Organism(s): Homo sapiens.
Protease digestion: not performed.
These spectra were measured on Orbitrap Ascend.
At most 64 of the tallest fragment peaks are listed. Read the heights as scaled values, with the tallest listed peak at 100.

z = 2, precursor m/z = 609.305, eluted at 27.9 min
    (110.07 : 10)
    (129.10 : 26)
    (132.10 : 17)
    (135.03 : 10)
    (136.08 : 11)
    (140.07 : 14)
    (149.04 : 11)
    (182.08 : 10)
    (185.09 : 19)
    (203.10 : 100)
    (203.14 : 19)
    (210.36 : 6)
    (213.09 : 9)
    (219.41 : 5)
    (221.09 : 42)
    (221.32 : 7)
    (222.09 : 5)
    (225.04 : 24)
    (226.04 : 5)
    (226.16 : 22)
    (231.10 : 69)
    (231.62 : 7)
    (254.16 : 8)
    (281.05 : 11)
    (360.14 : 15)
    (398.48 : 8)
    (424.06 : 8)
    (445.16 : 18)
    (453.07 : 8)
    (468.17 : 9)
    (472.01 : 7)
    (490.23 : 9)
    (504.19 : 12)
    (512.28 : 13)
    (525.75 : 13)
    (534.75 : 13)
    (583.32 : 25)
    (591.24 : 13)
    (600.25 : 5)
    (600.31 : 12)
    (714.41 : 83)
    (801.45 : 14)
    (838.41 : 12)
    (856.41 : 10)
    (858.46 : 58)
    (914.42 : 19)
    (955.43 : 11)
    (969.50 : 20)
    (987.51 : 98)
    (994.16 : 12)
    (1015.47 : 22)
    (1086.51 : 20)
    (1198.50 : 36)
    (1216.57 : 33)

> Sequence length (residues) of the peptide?
The peptide has 12 residues.

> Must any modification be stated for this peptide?
Nope.

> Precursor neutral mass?
First m/z − 1.00728, then × 2: 1216.595 Da.

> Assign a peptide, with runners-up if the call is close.
TEEGSPKGQTAL
Conf.: high, 99%

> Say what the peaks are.
* 132.10 = y1
* 203.14 = y2
* 714.41 = y7
* 801.45 = y8
* 858.46 = y9
* 987.51 = y10
* 231.10 = b2
* 360.14 = b3
* 504.19 = b5
* 914.42 = b9
* 1015.47 = b10
* 1086.51 = b11
* 969.50 = y10-H2O
* 213.09 = b2-H2O
* 534.75 = b11-H2O++
* 203.10 = a2
* 185.09 = int. SP
* 226.16 = int. PK
* 512.28 = int. PKGQT
* 583.32 = int. PKGQTA